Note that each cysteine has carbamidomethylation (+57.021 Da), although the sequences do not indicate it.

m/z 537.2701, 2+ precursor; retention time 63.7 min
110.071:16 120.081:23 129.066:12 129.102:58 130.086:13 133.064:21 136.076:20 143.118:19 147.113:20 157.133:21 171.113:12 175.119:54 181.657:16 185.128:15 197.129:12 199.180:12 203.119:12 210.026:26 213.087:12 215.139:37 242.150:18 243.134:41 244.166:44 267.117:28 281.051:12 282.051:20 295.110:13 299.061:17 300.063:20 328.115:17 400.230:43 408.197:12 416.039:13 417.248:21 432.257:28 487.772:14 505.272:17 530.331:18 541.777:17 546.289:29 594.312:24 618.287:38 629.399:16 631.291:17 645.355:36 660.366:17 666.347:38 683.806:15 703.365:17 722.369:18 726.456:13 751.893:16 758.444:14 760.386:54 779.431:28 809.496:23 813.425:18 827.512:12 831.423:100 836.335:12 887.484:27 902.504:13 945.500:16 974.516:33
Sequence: M[Oxidation]FLGTYTPK (prob. 98%)
Mods: oxidation on M1
Formula: C50H76N10O14S
Share of listed intensity explained: 21%
Bond coverage: 4 of 8
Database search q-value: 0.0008
Protein's organism: Mycobacterium tuberculosis
Neutral mass: 1072.526 Da
Ion assignments: y1 at 147.113, y2 at 244.166, y6 at 666.347, y7 at 779.431, b2 at 295.110, b3 at 408.197, y1-H2O at 129.102, y1-NH3 at 130.086, a2 at 267.117, prec-CH4SO 2+ at 505.272, imm(F) at 120.081, imm(Y) at 136.076
Probably co-isolated: AGIADVEIER (2+, m/z 536.79): b2 at 129.066, y1 at 175.119, b3 at 242.150, y3 at 417.248, y4 at 546.289, y5 at 645.355, y6 at 760.386, y7 at 831.423

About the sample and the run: The sample derives from Mycobacterium tuberculosis H37Rv. Enzymatic digestion was performed using trypsin. For these measurements the instrument was Orbitrap Eclipse.